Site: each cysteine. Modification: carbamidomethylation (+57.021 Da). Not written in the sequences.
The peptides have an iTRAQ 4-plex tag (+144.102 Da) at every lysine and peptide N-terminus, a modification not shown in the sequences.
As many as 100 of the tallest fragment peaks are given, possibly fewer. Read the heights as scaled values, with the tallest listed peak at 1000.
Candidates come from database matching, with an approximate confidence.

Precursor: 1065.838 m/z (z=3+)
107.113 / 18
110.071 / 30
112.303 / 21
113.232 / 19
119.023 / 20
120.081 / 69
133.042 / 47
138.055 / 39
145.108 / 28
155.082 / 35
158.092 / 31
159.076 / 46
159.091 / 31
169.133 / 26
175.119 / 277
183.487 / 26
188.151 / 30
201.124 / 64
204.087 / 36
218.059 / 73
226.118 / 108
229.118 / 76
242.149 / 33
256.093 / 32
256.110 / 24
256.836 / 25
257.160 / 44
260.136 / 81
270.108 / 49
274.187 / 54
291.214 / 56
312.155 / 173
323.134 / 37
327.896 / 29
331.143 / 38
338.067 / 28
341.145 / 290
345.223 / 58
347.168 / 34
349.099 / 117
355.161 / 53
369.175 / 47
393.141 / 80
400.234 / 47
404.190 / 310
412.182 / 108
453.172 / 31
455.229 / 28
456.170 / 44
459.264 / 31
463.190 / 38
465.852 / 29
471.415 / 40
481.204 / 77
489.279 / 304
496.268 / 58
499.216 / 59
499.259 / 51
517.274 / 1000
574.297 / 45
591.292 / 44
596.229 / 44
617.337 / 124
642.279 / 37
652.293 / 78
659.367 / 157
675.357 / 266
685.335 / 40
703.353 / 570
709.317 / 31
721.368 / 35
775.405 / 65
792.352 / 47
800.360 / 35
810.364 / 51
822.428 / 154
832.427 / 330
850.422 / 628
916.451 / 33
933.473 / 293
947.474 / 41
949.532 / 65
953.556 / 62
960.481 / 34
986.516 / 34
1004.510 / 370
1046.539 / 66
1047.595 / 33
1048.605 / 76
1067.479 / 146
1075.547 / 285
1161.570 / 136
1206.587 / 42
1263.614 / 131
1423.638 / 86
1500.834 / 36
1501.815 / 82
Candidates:
1. DSGLWFPVDPGADASLCGMAATGASGTNAVR | 0.99
PTMs: only the fixed ones
Chemical formula: C133[13C]3H211N38[15N]O46S2
Explained intensity: 76%
Bond coverage: 22 of 30
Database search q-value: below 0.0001
Source protein: Probable D-lactate dehydrogenase, mitochondrial (Ldhd, Q7TNG8)
Position in protein: 149-179
Taxon: Mus musculus
Neutral mass: 3194.492 Da
Stretches of unproven order: P10-L16, A24-S25, G26-T27
Fragment matches: y1+ = 175.119; y2+ = 274.187; y3+ = 345.223; y4+ = 459.264; y6+ = 617.337; y8+ = 775.405; y9+ = 832.427; y10+ = 933.473; y11+ = 1004.510; y12+ = 1075.547; y13+ = 1206.587; y14+ = 1263.614; y15+ = 1423.638; b1+ = 260.136; b2+ = 347.168; b3+ = 404.190; b4+ = 517.274; b5+ = 703.353; b6+ = 850.422; b7+ = 947.474; b8+ = 1046.539; b9+ = 1161.570; y1-NH3+ = 158.092; y2-NH3+ = 257.160; y10-NH3+ = 916.451; b4-H2O+ = 499.259; b5-H2O+ = 685.335; a4+ = 489.279; a5+ = 675.357; a6+ = 822.428; int(PG) = 155.082; int(AS) = 159.076; int(SL) = 201.124; int(CG) = 218.059; int(PGA) = 226.118; int(DPG) = 270.108; int(PVD) = 312.155; int(LCG) = 331.143; int(DPGA) = 341.145; int(CGM) = 349.099; int(VDPG) = 369.175; int(PGADA) = 412.182; int(PGADAS) = 499.216; immonium F = 120.081; immonium C(cam) = 133.042; immonium W = 159.091; whole tag = 145.108

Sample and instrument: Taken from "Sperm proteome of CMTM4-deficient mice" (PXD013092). This sample is of Mus musculus origin. The sample: material: sperm; itraq mix: Cmtm4 knockout and wild type. The protein sample was treated with trypsin for digestion. Mass spectrometer used: Q Exactive.